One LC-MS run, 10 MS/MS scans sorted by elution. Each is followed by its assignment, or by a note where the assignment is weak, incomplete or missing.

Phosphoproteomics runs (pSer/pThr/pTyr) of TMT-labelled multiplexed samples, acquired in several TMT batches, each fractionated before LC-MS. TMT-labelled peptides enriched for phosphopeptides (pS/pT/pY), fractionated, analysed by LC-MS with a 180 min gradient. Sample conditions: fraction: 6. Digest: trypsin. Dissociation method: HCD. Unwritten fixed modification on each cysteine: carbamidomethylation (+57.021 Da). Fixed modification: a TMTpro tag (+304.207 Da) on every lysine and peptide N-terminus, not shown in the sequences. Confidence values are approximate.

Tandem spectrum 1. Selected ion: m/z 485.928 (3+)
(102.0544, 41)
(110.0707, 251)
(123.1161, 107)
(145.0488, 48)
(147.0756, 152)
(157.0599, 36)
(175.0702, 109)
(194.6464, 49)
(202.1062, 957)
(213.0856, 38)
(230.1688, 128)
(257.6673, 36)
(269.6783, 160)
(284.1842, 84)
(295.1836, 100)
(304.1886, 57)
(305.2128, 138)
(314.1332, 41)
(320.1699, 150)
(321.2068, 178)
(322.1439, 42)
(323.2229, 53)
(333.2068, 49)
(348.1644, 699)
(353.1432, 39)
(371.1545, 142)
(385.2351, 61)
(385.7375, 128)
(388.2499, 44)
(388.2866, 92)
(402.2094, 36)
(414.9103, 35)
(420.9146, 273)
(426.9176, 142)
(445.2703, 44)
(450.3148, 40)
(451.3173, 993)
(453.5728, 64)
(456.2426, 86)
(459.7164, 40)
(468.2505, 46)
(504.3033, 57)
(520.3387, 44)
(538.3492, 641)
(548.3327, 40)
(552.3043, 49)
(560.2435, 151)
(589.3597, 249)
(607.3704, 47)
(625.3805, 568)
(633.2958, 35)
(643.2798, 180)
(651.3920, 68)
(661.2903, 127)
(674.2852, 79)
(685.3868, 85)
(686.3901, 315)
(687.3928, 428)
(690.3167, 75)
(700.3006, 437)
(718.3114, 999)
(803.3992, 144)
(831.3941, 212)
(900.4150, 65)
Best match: T[Phospho]MTISSK
Confidence: 0.90
Fragment assignments: 269.6783 -> y2^2 | 304.1886 -> y3-H2O^2 | 305.2128 -> whole tag | 451.3173 -> y1 | 520.3387 -> y2-H2O | 538.3492 -> y2 | 607.3704 -> y3-H2O | 625.3805 -> y3 | 690.3167 -> a3 | 700.3006 -> b3-H2O | 718.3114 -> b3 | 803.3992 -> a4 | 831.3941 -> b4 | 900.4150 -> b5-H2O

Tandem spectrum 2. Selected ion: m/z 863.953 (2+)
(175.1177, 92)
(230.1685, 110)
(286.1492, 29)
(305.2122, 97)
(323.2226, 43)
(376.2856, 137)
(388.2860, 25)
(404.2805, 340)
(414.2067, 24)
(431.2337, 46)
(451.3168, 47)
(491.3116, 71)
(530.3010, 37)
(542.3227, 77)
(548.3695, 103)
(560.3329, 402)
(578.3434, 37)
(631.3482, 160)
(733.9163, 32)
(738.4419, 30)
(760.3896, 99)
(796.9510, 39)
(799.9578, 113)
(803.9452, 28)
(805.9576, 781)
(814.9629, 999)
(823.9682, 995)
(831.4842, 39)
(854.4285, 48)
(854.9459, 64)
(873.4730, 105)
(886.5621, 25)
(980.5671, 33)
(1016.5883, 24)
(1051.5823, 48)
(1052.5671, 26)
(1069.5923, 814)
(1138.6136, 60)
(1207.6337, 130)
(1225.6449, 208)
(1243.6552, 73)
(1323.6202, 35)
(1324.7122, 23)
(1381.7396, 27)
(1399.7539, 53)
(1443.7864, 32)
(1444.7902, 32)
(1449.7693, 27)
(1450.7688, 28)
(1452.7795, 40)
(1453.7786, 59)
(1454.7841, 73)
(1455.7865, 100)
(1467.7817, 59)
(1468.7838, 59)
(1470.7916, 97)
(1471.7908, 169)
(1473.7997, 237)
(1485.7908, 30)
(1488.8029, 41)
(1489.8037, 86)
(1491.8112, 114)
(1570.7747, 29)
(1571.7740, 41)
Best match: VSS[Phospho]PVLETVQQR
Confidence: 0.99
Fragment assignments: 175.1177 -> y1 | 286.1492 -> y2-NH3 | 305.2122 -> whole tag | 376.2856 -> a1 | 404.2805 -> b1 | 414.2067 -> y3-NH3 | 431.2337 -> y3 | 491.3116 -> b2 | 530.3010 -> y4 | 560.3329 -> b3-H3PO4 | 631.3482 -> y5 | 760.3896 -> y6 | 814.9629 -> parent-H3PO4^2 | 854.4285 -> b5 | 854.9459 -> parent-H2O^2 | 873.4730 -> y7 | 1051.5823 -> y9-H2O | 1052.5671 -> y9-NH3 | 1069.5923 -> y9 | 1138.6136 -> y10-H3PO4 | 1225.6449 -> y11-H3PO4 | 1323.6202 -> y11

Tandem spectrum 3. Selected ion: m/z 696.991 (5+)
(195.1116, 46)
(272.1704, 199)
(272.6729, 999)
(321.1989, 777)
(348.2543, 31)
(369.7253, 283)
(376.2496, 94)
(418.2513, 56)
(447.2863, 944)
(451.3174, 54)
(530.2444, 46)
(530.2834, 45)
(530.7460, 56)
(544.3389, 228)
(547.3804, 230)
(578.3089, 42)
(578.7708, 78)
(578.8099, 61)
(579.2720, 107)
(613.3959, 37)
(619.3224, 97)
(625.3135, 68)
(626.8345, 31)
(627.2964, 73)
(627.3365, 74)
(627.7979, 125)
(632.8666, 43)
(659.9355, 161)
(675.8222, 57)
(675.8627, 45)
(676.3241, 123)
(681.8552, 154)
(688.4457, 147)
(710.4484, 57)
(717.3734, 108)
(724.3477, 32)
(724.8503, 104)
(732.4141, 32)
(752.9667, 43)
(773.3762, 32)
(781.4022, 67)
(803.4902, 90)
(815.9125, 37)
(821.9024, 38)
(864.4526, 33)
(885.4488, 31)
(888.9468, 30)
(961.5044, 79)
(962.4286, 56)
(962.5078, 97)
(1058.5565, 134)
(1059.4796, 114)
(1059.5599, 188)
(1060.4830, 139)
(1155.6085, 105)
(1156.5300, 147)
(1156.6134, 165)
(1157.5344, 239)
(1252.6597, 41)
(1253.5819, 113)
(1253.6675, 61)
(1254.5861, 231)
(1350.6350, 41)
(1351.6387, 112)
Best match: SPRPTS[Phospho]APAIAQSQVTEGPGAPIKK
Confidence: 0.45
Alternative assignments: S[Phospho]PRPTSAPAIAQSQVTEGPGAPIKK [0.15]; SPRPT[Phospho]SAPAIAQSQVTEGPGAPIKK [0.10]; none of these [0.30]
Positional isomers that this scan does not fully resolve.
Fragment assignments for the first candidate: 451.3174 -> y1 | 547.3804 -> y4^2 | 625.3135 -> b9^2 | 632.8666 -> b10-H3PO4^2 | 659.9355 -> y7^2 | 681.8552 -> b10^2 | 688.4457 -> y8^2 | 717.3734 -> b11^2 | 732.4141 -> b12-H3PO4^2 | 752.9667 -> y9^2 | 781.4022 -> b12^2 | 803.4902 -> y10^2 | 815.9125 -> b13-H2O^2 | 888.9468 -> b14^2

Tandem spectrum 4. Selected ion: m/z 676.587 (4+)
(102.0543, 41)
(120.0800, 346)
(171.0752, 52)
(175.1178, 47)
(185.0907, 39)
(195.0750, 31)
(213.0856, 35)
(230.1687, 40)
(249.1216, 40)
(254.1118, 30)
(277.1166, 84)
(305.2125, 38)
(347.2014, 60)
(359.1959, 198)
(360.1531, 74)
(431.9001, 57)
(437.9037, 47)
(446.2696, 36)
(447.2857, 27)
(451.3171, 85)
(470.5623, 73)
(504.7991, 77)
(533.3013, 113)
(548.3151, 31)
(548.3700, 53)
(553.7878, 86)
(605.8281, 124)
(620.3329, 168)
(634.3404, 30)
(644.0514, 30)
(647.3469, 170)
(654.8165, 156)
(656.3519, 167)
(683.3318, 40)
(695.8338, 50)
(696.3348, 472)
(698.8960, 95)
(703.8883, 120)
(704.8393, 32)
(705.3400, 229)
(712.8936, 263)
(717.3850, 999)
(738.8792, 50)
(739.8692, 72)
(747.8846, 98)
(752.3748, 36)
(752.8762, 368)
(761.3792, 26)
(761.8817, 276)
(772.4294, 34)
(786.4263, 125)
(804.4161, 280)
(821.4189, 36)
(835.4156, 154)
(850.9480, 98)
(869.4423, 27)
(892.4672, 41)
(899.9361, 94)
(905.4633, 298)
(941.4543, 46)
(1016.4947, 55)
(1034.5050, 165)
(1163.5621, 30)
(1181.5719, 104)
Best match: S[Phospho]KSDSDTLFETSPSSVATR
Confidence: 0.75
Alternative assignments: SKS[Phospho]DSDTLFETSPSSVATR [0.20]
Positional isomers that this scan does not fully resolve.
Fragment assignments for the first candidate: 102.0543 -> E immonium | 120.0800 -> F immonium | 175.1178 -> y1 | 185.0907 -> int(SP) | 249.1216 -> int(FE-CO) | 277.1166 -> int(FE) | 305.2125 -> whole tag | 347.2014 -> y3 | 359.1959 -> y7^2 | 446.2696 -> y4 | 447.2857 -> b3-H3PO4^2 | 504.7991 -> b4-H3PO4^2 | 533.3013 -> y5 | 548.3151 -> b5-H3PO4^2 | 553.7878 -> b4^2 | 605.8281 -> b6-H3PO4^2 | 620.3329 -> y6 | 654.8165 -> b6^2 | 656.3519 -> b7-H3PO4^2 | 696.3348 -> b7-H2O^2 | 705.3400 -> b7^2 | 712.8936 -> b8-H3PO4^2 | 717.3850 -> y7 | 752.8762 -> b8-H2O^2 | 761.8817 -> b8^2 | 786.4263 -> b9-H3PO4^2 | 804.4161 -> y8 | 835.4156 -> b9^2 | 850.9480 -> b10-H3PO4^2 | 899.9361 -> b10^2 | 905.4633 -> y9 | 941.4543 -> b11-H2O^2 | 1016.4947 -> y10-H2O | 1034.5050 -> y10 | 1163.5621 -> y11-H2O | 1181.5719 -> y11

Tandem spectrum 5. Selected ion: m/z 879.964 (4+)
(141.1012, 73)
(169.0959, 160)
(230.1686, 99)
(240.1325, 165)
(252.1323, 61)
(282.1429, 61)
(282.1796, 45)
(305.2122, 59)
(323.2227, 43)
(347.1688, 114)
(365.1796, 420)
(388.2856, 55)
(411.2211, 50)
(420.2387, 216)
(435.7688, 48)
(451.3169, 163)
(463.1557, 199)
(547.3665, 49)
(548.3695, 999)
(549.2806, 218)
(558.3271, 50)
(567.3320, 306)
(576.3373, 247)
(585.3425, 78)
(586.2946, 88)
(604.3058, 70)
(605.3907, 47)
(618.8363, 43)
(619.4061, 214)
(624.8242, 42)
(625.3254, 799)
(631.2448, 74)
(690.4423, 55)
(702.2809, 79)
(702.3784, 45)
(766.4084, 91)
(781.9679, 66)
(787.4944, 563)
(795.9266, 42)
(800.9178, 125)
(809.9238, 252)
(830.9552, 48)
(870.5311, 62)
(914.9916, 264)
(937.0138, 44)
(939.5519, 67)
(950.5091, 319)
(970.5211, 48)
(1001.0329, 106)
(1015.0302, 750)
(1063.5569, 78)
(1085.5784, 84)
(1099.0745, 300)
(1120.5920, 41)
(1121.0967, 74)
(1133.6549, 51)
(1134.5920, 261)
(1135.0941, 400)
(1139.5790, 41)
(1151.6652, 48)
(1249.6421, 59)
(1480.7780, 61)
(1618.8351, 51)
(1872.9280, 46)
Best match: DEPPARPPAPAGASPLAEPAAPPST[Phospho]PAAPK
Confidence: 0.95
Fragment assignments: 141.1012 -> int(PA-CO) | 169.0959 -> int(PA) | 240.1325 -> int(APA) | 282.1429 -> int(PPS) | 282.1796 -> int(PLA) | 305.2122 -> whole tag | 411.2211 -> int(PLAE) | 420.2387 -> b1 | 435.7688 -> y6-H3PO4^2 | 451.3169 -> y1 | 463.1557 -> int(PPST[Phospho]) | 548.3695 -> y2 | 549.2806 -> b2 | 576.3373 -> y9-H3PO4^2 | 619.4061 -> y3 | 625.3254 -> y9^2 | 631.2448 -> int(PPST[Phospho]PA) | 690.4423 -> y4 | 702.3784 -> b11^2 | 766.4084 -> b13^2 | 787.4944 -> y5 | 800.9178 -> b14-H2O^2 | 809.9238 -> b14^2 | 870.5311 -> y6-H3PO4 | 914.9916 -> b16^2 | 950.5091 -> b17^2 | 970.5211 -> b6 | 1015.0302 -> b18^2 | 1063.5569 -> b19^2 | 1099.0745 -> b20^2 | 1134.5920 -> b21^2 | 1135.0941 -> b21^2+i | 1151.6652 -> y9-H3PO4 | 1249.6421 -> y9 | 1618.8351 -> b14

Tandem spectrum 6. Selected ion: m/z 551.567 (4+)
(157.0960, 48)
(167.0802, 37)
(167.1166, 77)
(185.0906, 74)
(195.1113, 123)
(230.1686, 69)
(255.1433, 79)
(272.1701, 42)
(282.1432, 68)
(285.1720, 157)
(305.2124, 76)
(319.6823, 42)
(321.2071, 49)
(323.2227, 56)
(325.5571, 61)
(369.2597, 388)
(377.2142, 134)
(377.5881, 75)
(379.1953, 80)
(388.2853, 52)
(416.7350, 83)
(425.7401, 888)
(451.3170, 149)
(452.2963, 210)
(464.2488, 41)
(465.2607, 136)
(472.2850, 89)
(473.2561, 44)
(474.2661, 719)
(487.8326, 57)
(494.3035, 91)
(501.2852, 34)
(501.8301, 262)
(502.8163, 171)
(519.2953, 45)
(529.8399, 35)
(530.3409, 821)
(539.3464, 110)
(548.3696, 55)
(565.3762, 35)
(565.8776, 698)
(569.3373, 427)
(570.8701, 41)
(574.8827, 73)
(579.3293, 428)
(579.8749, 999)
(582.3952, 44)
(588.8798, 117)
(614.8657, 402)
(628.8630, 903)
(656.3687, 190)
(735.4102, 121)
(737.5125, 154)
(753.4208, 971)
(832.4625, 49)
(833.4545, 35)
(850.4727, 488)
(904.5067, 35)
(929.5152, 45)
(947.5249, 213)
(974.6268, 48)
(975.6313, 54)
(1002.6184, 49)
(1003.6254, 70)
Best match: KPS[Phospho]VGVPPPSPSLPR
Confidence: 0.99
Fragment assignments: 157.0960 -> int(VG) | 167.0802 -> int(PS-H2O) | 167.1166 -> int(PP-CO) | 185.0906 -> int(PS) | 195.1113 -> int(PP) | 255.1433 -> y2-NH3 | 272.1701 -> y2 | 282.1432 -> int(PPS) | 285.1720 -> y5^2 | 305.2124 -> whole tag | 319.6823 -> y6-H2O^2 | 369.2597 -> b1^2 | 377.2142 -> y7^2 | 379.1953 -> int(PPPS) | 416.7350 -> y8-H2O^2 | 425.7401 -> y8^2 | 452.2963 -> b3-H3PO4^2 | 465.2607 -> y9-H2O^2 | 472.2850 -> y4 | 474.2661 -> y9^2 | 501.2852 -> b3^2 | 501.8301 -> b4-H3PO4^2 | 530.3409 -> b5-H3PO4^2 | 569.3373 -> y5 | 579.3293 -> b5^2 | 579.8749 -> b6-H3PO4^2 | 628.8630 -> b6^2 | 656.3687 -> y6 | 735.4102 -> y7-H2O | 737.5125 -> b1 | 753.4208 -> y7 | 832.4625 -> y8-H2O | 833.4545 -> y8-NH3 | 850.4727 -> y8 | 929.5152 -> y9-H2O | 947.5249 -> y9

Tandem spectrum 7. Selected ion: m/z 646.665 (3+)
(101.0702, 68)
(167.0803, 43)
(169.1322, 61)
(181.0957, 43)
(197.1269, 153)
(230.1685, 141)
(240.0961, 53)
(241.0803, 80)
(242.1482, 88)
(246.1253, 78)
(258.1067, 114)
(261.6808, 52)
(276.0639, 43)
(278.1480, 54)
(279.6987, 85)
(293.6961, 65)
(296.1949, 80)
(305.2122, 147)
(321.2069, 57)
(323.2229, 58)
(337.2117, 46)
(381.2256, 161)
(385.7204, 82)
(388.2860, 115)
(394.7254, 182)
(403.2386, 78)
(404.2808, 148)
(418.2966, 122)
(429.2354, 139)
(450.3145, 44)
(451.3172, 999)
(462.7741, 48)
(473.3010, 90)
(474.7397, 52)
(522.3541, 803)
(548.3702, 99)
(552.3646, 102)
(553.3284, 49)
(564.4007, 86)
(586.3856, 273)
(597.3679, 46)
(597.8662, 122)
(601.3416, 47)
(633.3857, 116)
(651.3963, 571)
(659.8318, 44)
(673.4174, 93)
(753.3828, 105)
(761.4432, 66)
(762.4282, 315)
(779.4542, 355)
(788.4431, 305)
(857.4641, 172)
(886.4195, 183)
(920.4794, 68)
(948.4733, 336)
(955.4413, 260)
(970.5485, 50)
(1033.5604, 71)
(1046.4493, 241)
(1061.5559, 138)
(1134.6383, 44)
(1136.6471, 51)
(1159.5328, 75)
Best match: VS[Phospho]LSDCIQEAK
Confidence: 0.98
Fragment assignments: 101.0702 -> Q immonium | 240.0961 -> int(QE-H2O) | 242.1482 -> int(IQ) | 258.1067 -> int(QE) | 261.6808 -> y2^2 | 276.0639 -> int(DC) | 305.2122 -> whole tag | 381.2256 -> y4-H2O^2 | 404.2808 -> b1 | 451.3172 -> y1 | 473.3010 -> b2-H3PO4 | 522.3541 -> y2 | 586.3856 -> b3-H3PO4 | 633.3857 -> y3-H2O | 651.3963 -> y3 | 673.4174 -> b4-H3PO4 | 753.3828 -> b4-H2O | 761.4432 -> y4-H2O | 762.4282 -> y4-NH3 | 779.4542 -> y4 | 788.4431 -> b5-H3PO4 | 886.4195 -> b5 | 948.4733 -> b6-H3PO4 | 1046.4493 -> b6 | 1061.5559 -> b7-H3PO4 | 1159.5328 -> b7

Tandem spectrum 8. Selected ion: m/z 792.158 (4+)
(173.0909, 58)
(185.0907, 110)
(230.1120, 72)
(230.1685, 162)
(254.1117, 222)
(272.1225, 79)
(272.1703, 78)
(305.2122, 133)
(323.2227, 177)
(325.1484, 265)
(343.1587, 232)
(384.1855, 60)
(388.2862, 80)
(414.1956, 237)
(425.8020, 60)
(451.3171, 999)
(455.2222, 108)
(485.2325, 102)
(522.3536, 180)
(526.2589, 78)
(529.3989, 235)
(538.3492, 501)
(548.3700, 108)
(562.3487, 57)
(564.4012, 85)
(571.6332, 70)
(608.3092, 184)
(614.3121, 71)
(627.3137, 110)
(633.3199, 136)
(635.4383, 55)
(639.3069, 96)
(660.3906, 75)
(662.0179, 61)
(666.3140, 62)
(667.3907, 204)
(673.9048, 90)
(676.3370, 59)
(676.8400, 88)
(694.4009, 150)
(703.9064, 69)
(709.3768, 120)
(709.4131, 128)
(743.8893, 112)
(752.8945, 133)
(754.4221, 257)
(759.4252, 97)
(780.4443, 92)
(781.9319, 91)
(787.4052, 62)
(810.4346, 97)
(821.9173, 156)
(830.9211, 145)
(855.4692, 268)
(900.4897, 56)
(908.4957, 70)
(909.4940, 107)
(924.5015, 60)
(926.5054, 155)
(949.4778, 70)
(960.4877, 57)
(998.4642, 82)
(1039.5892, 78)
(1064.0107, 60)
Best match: KLT[Phospho]AEADSSS[Phospho]PTGILATSESK
Confidence: 0.40
Alternative assignments: KLT[Phospho]AEADSS[Phospho]SPTGILATSESK [0.40]; KLT[Phospho]AEADS[Phospho]SSPTGILATSESK [0.10]
Positional isomers that this scan does not fully resolve.
Fragment assignments for the first candidate: 173.0909 -> int(AT) | 254.1117 -> int(AEA-H2O) | 272.1225 -> int(AEA) | 305.2122 -> whole tag | 425.8020 -> b2^2 | 451.3171 -> y1 | 538.3492 -> y2 | 660.3906 -> b7-H3PO4^2 | 667.3907 -> y3 | 703.9064 -> b8-H3PO4^2 | 709.3768 -> b7^2 | 743.8893 -> b8-H2O^2 | 752.8945 -> b8^2 | 754.4221 -> y4 | 787.4052 -> b9-H2O^2 | 830.9211 -> b10-H3PO4^2 | 855.4692 -> y5 | 908.4957 -> y6-H2O | 926.5054 -> y6 | 998.4642 -> b13-H2O^2 | 1039.5892 -> y7 | 1064.0107 -> b14^2

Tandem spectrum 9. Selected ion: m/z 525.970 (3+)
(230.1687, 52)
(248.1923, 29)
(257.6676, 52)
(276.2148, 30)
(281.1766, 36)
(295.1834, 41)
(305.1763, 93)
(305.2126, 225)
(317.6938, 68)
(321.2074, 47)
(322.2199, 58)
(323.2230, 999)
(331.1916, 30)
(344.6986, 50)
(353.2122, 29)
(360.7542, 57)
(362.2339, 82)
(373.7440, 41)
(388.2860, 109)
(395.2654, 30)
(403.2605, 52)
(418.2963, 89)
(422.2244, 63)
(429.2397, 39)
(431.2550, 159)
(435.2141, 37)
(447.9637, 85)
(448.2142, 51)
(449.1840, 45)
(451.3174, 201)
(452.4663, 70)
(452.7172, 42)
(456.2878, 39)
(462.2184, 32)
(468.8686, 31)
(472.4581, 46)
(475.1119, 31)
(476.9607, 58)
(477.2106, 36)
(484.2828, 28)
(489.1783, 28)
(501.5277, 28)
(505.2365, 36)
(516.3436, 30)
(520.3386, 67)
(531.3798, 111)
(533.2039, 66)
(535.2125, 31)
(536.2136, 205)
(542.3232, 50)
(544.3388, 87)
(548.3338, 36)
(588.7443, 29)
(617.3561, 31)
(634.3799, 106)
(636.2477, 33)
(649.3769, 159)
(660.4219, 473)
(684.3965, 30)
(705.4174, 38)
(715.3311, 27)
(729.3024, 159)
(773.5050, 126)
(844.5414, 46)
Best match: LLEIANS[Phospho]K
Confidence: 0.99
Fragment assignments: 305.2126 -> whole tag | 317.6938 -> y3-H3PO4^2 | 353.2122 -> y4-H3PO4^2 | 418.2963 -> b1 | 451.3174 -> y1 | 520.3386 -> y2-H3PO4 | 531.3798 -> b2 | 634.3799 -> y3-H3PO4 | 660.4219 -> b3 | 705.4174 -> y4-H3PO4 | 715.3311 -> y3-NH3 | 773.5050 -> b4 | 844.5414 -> b5

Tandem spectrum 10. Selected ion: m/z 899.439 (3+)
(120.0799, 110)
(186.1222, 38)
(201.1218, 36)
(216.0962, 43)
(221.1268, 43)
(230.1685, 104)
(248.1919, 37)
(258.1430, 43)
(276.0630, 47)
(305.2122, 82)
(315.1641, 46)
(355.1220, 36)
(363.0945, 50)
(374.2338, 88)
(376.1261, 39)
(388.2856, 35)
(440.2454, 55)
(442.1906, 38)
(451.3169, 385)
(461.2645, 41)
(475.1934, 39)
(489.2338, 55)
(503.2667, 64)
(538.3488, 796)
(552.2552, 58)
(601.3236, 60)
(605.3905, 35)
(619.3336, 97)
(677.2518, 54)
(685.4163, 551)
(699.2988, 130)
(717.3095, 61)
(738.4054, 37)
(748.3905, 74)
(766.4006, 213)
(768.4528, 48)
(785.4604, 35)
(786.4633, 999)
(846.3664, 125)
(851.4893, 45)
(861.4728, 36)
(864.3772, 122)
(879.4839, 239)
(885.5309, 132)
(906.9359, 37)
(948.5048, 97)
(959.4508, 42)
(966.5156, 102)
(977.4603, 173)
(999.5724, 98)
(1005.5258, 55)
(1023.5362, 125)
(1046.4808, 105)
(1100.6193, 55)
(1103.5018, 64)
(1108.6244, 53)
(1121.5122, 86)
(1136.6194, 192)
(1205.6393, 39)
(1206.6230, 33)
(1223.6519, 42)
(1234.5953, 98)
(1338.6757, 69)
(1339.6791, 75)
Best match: S[Phospho]SGTFLSGLSDCTNVTFSK
Confidence: 0.75
Alternative assignments: SS[Phospho]GTFLSGLSDCTNVTFSK [0.20]
Positional isomers that this scan does not fully resolve.
Fragment assignments for the first candidate: 120.0799 -> F immonium | 201.1218 -> int(LS) | 216.0962 -> int(TN) | 258.1430 -> int(LSG) | 276.0630 -> int(DC) | 305.2122 -> whole tag | 315.1641 -> int(TNV) | 363.0945 -> int(SDC) | 376.1261 -> int(CTN) | 451.3169 -> y1 | 461.2645 -> b2-H3PO4 | 475.1934 -> int(CTNV) | 538.3488 -> y2 | 619.3336 -> b4-H3PO4 | 685.4163 -> y3 | 699.2988 -> b4-H2O | 717.3095 -> b4 | 766.4006 -> b5-H3PO4 | 768.4528 -> y4-H2O | 786.4633 -> y4 | 846.3664 -> b5-H2O | 864.3772 -> b5 | 879.4839 -> b6-H3PO4 | 885.5309 -> y5 | 959.4508 -> b6-H2O | 966.5156 -> b7-H3PO4 | 977.4603 -> b6 | 999.5724 -> y6 | 1023.5362 -> b8-H3PO4 | 1046.4808 -> b7-H2O | 1100.6193 -> y7 | 1103.5018 -> b8-H2O | 1121.5122 -> b8 | 1136.6194 -> b9-H3PO4 | 1223.6519 -> b10-H3PO4 | 1234.5953 -> b9 | 1338.6757 -> b11-H3PO4 | 1339.6791 -> b11-H3PO4+i